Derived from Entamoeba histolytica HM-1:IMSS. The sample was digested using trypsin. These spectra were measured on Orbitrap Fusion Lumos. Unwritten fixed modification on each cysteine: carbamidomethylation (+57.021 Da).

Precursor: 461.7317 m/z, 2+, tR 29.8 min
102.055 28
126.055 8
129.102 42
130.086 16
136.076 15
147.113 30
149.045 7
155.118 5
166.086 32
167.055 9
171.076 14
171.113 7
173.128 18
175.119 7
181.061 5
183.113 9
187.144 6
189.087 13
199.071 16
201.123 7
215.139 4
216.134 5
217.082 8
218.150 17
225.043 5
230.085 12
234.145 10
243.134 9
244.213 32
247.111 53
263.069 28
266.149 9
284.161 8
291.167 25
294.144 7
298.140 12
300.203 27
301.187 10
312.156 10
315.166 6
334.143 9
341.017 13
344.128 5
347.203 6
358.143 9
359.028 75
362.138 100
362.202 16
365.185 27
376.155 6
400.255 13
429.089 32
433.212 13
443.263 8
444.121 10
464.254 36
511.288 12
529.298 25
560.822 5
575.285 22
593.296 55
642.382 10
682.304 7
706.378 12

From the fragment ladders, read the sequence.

With m/z 461.7317 and charge 2+, the precursor has a neutral mass of 921.449 Da.

Beginning at water plus a proton (19.018), read the y ions from the C-terminus:
y1 147.113: +128.095 = K
y2 218.150: +71.037 = A
y3 365.185: +147.035 = M(+15.99)
y4 464.254: +99.069 = V
y5 593.296: +129.042 = E
y6 706.378: +113.082 = L/I
What is left from the last y ion to MH+: 216.08 = tentatively D + T, or E + S, order unknown

Result: <gap 216.08>LEVM(ox)AK, incomplete where a mass is shown. Each L may be isoleucine.

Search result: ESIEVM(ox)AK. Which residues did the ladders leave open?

ES accounts for the 216.08 gap (calc. 216.075).
Its calculated mass is 921.448 Da, and the precursor gives 921.449.

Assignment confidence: 0.99
Ions assigned: {"a1+": 102.055, "y1-H2O+": 129.102, "y1-NH3+": 130.086, "y1+": 147.113, "a2+": 189.087, "b2-H2O+": 199.071, "y2-NH3+": 201.123, "b2+": 217.082, "y2+": 218.150, "y3-CH4SO+": 301.187, "b3-H2O+": 312.156, "internal-EVM(ox)-H2O": 358.143, "y3+": 365.185, "internal-EVM(ox)": 376.155, "y4-CH4SO+": 400.255, "y4+": 464.254, "y5-CH4SO+": 529.298, "y5-H2O+": 575.285, "y5+": 593.296, "y6-CH4SO+": 642.382, "y6+": 706.378}